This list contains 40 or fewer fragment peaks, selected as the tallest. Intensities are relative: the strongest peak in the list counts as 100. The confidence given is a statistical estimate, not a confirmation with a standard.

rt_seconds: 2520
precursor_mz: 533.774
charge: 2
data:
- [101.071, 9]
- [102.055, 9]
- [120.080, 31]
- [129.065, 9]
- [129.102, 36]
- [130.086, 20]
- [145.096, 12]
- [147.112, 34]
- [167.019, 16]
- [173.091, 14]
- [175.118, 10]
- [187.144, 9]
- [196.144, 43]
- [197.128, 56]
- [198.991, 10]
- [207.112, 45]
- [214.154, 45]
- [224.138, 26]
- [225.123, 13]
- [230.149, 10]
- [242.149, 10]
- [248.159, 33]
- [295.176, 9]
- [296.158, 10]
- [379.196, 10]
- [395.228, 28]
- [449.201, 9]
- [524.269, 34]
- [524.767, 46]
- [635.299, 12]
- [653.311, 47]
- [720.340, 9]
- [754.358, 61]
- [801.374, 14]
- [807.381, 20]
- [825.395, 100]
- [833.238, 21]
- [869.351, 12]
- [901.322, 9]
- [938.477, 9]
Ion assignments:
| m/z | ion |
|---|---|
| 825.395 | y7 |
| 754.358 | y6 |
| 653.311 | y5 |
| 524.767 | prec-H2O²⁺ |
| 214.154 | a2 |
| 129.102 | y1-H2O |
| 147.112 | y1 |
| 524.269 | y4 |
| 248.159 | y2 |
| 120.080 | imm. F |
| 395.228 | y3 |
| 224.138 | b2-H2O |
| 807.381 | y7-H2O |
| 130.086 | y1-NH3 |
| 173.091 | internal-AT |
| 801.374 | b7-H2O |
| 225.123 | b2-NH3 |
| 145.096 | internal-AT-CO |
| 635.299 | y5-H2O |
| 242.149 | b2 |
| 296.158 | b3-NH3 |
| 230.149 | y2-H2O |
| 938.477 | y8 |
| 102.055 | imm. E |
| 101.071 | a1 |
| 295.176 | b3-H2O |
Possible identities:
#1 QLATEEFTK - 0.99
Modified residues: none
Chemical formula: C47H75N11O17
Calculated monoisotopic mass: 1065.5342 Da
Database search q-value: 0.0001
Source protein: cGAMP-activated phospholipase (capV, Q9KVG8)
Taxon: Vibrio cholerae

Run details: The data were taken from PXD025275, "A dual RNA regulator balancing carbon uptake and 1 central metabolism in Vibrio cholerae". Species of origin: Vibrio cholerae O1 biovar El Tor str. N16961. Experimental condition: material: cell lysate immunoprecipitate; genotype: wild type with SPA-tagged vcdP over-expression plasmid; treatment: anti-FLAG pull-down; medium: LB; time: mid-log phase. Proteins were digested with trypsin. Instrument used: Q Exactive Plus. Fragmentation used: HCD.